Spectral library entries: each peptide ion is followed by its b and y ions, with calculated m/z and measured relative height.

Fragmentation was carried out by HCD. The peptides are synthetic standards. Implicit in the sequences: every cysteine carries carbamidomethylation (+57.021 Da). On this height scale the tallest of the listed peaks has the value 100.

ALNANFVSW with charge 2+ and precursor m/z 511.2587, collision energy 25
(185.13 9.0%) = b2;(205.10 100.0%) = y1;(292.13 83.0%) = y2;
(299.17 9.0%) = b3;(370.21 7.0%) = b4;(484.25 6.0%) = b5;
(631.32 17.0%) = b6;(730.39 13.0%) = b7

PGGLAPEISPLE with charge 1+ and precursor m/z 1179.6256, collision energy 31
(155.08 3.0%) = b2;(212.10 11.0%) = b3;(261.14 6.0%) = y2;
(325.19 34.0%) = b4;(358.20 57.0%) = y3;(396.22 100.0%) = b5;
(445.23 30.0%) = y4;(493.28 9.0%) = b6;(558.31 4.0%) = y5;
(622.32 52.0%) = b7;(735.40 52.0%) = b8;(784.41 74.0%) = y7;
(822.44 48.0%) = b9;(855.45 11.0%) = y8;(1032.57 8.0%) = b11

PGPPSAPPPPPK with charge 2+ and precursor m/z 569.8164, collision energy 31
(147.11 4.0%) = y1;(155.08 20.0%) = b2;(244.17 5.0%) = y2;
(252.13 5.0%) = b3;(316.69 1.0%) = y6++;(341.22 16.0%) = y3;
(349.19 3.0%) = b4;(436.22 1.0%) = b5;(438.27 15.0%) = y4;
(444.25 15.0%) = y9++;(492.78 100.0%) = y10++;(507.26 8.0%) = b6;
(521.29 4.0%) = y11++;(535.32 10.0%) = y5;(604.31 5.0%) = b7;
(632.38 30.0%) = y6;(701.36 2.0%) = b8;(703.41 4.0%) = y7;
(790.45 8.0%) = y8;(798.41 3.0%) = b9;(887.50 35.0%) = y9;
(895.47 2.0%) = b10;(984.55 4.0%) = y10;(1041.57 7.0%) = y11

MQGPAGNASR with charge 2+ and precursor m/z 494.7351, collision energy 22
(260.11 52.0%) = b2;(262.15 2.0%) = y2;(317.13 12.0%) = b3;
(333.19 2.0%) = y3;(336.67 4.0%) = y7++;(365.19 14.0%) = y8++;
(429.21 13.0%) = y9++;(447.23 2.0%) = y4;(485.22 2.0%) = b5;
(504.25 7.0%) = y5;(575.29 2.0%) = y6;(672.34 18.0%) = y7;
(729.36 100.0%) = y8;(857.42 4.0%) = y9

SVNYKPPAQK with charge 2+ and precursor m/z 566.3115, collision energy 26
(147.11 13.0%) = y1;(187.11 31.0%) = b2;(275.17 5.0%) = y2;
(301.15 35.0%) = b3;(346.21 2.0%) = y3;(416.24 3.0%) = y7++;
(443.26 5.0%) = y4;(464.21 18.0%) = b4;(473.26 81.0%) = y8++;
(522.80 10.0%) = y9++;(540.31 100.0%) = y5;(592.31 5.0%) = b5;
(668.41 30.0%) = y6;(689.36 2.0%) = b6;(831.47 25.0%) = y7;
(857.45 9.0%) = b8;(945.52 55.0%) = y8;(985.51 12.0%) = b9

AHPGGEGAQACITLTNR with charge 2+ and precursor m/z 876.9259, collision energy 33
(175.12 5.0%) = y1;(209.10 71.0%) = b2;(289.16 2.0%) = y2;
(363.18 1.0%) = b4;(390.21 9.0%) = y3;(420.20 1.0%) = b5;
(503.29 8.0%) = y4;(549.24 3.0%) = b6;(604.34 15.0%) = y5;
(677.30 2.0%) = b8;(717.43 7.0%) = y6;(772.88 100.0%) = y15++;
(805.36 2.0%) = b9;(841.41 6.0%) = y16++;(877.46 68.0%) = y7;
(948.49 26.0%) = y8;(1076.55 20.0%) = y9;(1147.59 7.0%) = y10;
(1204.61 18.0%) = y11;(1333.65 4.0%) = y12;(1390.67 6.0%) = y13;
(1447.70 11.0%) = y14;(1544.75 45.0%) = y15

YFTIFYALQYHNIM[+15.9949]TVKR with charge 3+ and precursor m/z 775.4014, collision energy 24
(175.12 8.3%) = y1;(311.14 33.3%) = b2;(412.19 25.0%) = b3;
(653.34 8.3%) = y10++;(709.88 8.3%) = y11++;(745.40 25.0%) = y12++;
(826.93 41.7%) = y13++;(900.47 100.0%) = y14++;(957.01 33.3%) = y15++;
(1007.53 100.0%) = y16++;(1081.07 8.3%) = y17++

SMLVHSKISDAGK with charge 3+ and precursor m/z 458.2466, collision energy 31
(147.11 18.0%) = y1;(204.13 13.0%) = y2;(219.08 37.0%) = b2;
(275.17 38.0%) = y3;(332.16 8.0%) = b3;(359.71 2.0%) = y7++;
(390.20 5.0%) = y4;(403.22 4.0%) = y8++;(431.23 1.0%) = b4;
(448.75 1.0%) = b8++;(471.75 100.0%) = y9++;(477.23 22.0%) = y5;
(521.29 39.0%) = y10++;(549.78 2.0%) = b10++;(568.29 2.0%) = b5;
(577.83 90.0%) = y11++;(590.31 18.0%) = y6;(643.35 16.0%) = y12++;
(718.41 10.0%) = y7;(783.42 2.0%) = b7;(805.44 39.0%) = y8;
(942.50 13.0%) = y9;(1041.57 1.0%) = y10